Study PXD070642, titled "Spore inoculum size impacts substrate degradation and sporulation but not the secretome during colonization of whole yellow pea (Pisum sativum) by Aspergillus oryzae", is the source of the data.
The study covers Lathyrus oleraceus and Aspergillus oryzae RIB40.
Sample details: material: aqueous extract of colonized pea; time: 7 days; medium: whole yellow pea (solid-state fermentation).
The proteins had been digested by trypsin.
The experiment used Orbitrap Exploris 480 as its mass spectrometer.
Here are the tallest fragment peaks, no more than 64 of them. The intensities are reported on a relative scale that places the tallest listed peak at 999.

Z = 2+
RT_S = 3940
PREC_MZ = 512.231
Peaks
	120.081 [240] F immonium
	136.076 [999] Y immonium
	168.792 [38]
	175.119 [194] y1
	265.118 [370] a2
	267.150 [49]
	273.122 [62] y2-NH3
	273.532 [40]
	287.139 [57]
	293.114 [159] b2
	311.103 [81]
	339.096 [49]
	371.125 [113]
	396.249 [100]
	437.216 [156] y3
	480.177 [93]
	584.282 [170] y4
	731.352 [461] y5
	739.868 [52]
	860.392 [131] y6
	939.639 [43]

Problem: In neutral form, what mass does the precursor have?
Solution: The m/z less the proton mass (1.00728), all multiplied by 2, is 1022.447 Da.

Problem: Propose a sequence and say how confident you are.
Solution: YEFFFDR, probability 0.99